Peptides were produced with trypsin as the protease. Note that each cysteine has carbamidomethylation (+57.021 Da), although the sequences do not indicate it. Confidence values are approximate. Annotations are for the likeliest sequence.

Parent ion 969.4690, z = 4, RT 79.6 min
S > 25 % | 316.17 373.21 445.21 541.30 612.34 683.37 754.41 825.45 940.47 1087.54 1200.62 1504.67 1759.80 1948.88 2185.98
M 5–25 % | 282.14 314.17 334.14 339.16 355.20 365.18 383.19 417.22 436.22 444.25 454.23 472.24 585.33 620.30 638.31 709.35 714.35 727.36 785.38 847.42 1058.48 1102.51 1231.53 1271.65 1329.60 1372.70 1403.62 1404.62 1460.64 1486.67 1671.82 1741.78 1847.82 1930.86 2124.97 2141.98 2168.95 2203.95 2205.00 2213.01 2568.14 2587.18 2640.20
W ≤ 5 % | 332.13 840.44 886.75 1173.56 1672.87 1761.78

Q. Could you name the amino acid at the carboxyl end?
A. Lysine [K].

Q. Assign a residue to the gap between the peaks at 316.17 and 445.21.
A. The step is 129.04; glutamate (E) has residue mass 129.04 and matches it.

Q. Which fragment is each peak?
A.
internal ALE: 314.17
b3: 316.17
internal GFE: 334.14
y3-H2O: 355.20
y3: 373.21
a4: 417.22
y4: 444.25
b4: 445.21
internal PSAPT: 454.23
internal PTTTA: 472.24
y5: 541.30
internal PTTTAI: 585.33
y6: 612.34
y7: 683.37
b7: 714.35
y8: 754.41
b8: 785.38
y9: 825.45
y10: 940.47
b11: 1058.48
y11: 1087.54
b22++: 1102.51
y12: 1200.62
y13: 1271.65
y14: 1372.70
b18: 1847.82
b19-H2O: 1930.86
b19: 1948.88
b22-H2O: 2185.98

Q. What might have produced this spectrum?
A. MALEPTAAGSEFHGFETATPSAPTTTAIFDAAAAPAPEK
How sure: 99%